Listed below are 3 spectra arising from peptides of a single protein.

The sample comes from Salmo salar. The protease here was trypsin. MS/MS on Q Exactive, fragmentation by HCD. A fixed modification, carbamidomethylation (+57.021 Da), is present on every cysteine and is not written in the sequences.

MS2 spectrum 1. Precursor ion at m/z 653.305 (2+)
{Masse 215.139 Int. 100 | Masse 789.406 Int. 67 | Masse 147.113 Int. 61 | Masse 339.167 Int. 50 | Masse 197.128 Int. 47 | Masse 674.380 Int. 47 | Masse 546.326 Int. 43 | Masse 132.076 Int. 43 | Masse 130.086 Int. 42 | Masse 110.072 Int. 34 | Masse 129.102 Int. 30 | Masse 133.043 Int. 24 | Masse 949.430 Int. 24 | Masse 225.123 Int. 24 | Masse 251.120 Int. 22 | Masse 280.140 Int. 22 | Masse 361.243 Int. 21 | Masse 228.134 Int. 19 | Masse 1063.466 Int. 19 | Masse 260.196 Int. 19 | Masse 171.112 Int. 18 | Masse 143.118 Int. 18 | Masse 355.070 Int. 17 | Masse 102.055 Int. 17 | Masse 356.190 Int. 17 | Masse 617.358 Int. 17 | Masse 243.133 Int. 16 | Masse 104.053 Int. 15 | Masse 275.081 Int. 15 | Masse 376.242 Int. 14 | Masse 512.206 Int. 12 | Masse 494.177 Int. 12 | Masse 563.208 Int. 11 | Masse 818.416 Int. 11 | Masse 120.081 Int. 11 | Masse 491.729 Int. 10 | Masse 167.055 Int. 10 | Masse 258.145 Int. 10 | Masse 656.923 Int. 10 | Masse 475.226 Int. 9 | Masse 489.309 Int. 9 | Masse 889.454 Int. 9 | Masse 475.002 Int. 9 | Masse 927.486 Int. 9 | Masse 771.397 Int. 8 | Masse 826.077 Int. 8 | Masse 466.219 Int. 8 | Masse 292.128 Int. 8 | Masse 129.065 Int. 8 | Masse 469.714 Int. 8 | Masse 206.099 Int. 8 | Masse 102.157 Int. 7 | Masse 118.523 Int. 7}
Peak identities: [(215.139, "a(2)"), (789.406, "y(8)"), (147.113, "y(1)"), (339.167, "b(3)-H2O"), (674.380, "y(7)"), (546.326, "y(5)"), (130.086, "y(1)-NH3"), (129.102, "y(1)-H2O"), (133.043, "immonium C(cam)"), (949.430, "y(9)"), (225.123, "b(2)-H2O"), (361.243, "y(3)"), (228.134, "internal-LN"), (1063.466, "y(10)"), (260.196, "y(2)"), (102.055, "a(1)"), (617.358, "y(6)"), (243.133, "b(2)"), (275.081, "internal-NC"), (475.226, "y(9)^2"), (489.309, "y(4)"), (771.397, "y(8)-H2O"), (466.219, "y(9)-H2O^2"), (129.065, "internal-GA")]
Peptide: ELNCN(deam)GAGQTIK
P(correct): 90%

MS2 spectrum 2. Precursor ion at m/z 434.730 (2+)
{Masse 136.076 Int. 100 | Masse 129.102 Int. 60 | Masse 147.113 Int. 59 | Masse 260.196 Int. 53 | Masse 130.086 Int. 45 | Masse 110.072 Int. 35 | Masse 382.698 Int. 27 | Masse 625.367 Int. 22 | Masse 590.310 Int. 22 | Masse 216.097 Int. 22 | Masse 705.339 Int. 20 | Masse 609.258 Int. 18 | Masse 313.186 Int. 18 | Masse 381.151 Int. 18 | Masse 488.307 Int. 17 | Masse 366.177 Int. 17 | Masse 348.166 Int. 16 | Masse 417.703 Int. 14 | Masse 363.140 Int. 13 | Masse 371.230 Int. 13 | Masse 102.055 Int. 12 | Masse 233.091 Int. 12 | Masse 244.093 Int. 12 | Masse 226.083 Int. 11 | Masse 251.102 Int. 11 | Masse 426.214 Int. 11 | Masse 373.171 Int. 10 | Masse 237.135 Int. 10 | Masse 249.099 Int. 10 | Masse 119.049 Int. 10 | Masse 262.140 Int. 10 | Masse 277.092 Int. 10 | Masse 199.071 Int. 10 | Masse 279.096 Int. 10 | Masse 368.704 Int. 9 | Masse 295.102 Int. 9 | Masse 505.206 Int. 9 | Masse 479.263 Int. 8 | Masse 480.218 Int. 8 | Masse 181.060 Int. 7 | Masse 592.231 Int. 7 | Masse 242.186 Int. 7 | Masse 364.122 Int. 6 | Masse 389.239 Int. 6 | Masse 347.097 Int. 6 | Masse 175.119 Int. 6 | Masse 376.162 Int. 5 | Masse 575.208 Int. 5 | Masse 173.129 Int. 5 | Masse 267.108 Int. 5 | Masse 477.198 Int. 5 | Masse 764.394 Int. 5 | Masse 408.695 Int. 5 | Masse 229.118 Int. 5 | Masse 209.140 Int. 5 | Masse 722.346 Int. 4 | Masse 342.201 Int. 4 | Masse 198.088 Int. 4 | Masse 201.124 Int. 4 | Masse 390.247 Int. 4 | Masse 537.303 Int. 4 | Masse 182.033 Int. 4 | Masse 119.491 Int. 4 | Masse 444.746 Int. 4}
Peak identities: [(129.102, "y(1)-H2O"), (147.113, "y(1)"), (260.196, "y(2)"), (130.086, "y(1)-NH3"), (110.072, "immonium H"), (625.367, "y(5)"), (216.097, "a(2)"), (609.258, "b(5)"), (313.186, "y(5)^2"), (381.151, "b(3)"), (488.307, "y(4)"), (366.177, "internal-EHV"), (348.166, "internal-EHV-H2O"), (363.140, "b(3)-H2O"), (371.230, "y(3)-H2O"), (102.055, "immonium E"), (244.093, "b(2)"), (226.083, "b(2)-H2O"), (426.214, "p-NH3^2"), (237.135, "internal-HV"), (249.099, "internal-EH-H2O"), (368.704, "y(6)-H2O^2"), (479.263, "internal-HVEI"), (480.218, "b(4)"), (592.231, "b(5)-NH3"), (242.186, "y(2)-H2O"), (364.122, "b(3)-NH3"), (389.239, "y(3)"), (267.108, "internal-EH"), (229.118, "internal-VE"), (209.140, "internal-HV-CO"), (722.346, "b(6)"), (342.201, "internal-VEI"), (201.124, "internal-VE-CO")]
Peptide: NEHVEIK
P(correct): 98%

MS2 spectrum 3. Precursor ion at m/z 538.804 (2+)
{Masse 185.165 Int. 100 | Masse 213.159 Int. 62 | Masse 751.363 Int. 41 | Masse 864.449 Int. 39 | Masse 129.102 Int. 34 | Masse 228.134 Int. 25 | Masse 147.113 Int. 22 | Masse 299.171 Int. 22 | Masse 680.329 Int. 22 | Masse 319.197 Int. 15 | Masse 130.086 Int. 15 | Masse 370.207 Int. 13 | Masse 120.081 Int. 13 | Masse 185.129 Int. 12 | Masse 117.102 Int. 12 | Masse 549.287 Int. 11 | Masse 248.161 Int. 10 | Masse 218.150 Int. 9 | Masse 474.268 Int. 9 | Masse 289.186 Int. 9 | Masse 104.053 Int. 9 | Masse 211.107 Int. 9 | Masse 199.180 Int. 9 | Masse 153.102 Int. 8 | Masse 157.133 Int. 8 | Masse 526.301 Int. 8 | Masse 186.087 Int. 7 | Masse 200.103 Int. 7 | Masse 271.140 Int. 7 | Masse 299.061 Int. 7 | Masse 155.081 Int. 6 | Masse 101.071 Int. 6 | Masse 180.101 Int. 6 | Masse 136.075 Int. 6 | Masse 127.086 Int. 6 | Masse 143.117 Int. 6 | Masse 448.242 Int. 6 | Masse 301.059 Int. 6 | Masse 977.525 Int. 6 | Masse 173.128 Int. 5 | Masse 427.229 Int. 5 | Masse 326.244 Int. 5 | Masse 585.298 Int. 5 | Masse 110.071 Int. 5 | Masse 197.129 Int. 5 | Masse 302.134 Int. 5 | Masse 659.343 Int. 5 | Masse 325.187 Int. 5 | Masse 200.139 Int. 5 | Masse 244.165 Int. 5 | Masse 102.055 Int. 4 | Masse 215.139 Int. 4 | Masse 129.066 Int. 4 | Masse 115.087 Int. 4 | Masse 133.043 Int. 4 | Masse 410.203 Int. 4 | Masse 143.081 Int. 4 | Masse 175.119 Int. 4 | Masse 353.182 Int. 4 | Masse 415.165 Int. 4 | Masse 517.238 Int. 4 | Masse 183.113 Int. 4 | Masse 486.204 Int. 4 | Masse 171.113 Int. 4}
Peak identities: [(185.165, "a(2)"), (213.159, "b(2)"), (751.363, "y(7)"), (864.449, "y(8)"), (129.102, "y(1)-H2O"), (147.113, "y(1)"), (680.329, "y(6)"), (319.197, "y(3)"), (130.086, "y(1)-NH3"), (185.129, "internal-IA"), (549.287, "y(5)"), (248.161, "y(2)"), (104.053, "immonium M"), (157.133, "internal-IA-CO"), (448.242, "y(4)"), (977.525, "y(9)"), (326.244, "b(3)"), (302.134, "internal-TEA"), (102.055, "immonium E")]
Peptide: VLIAMTEATK
P(correct): 99%

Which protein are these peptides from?
Venom factor isoform X1 (LOC106592053, A0ABM3DZ83).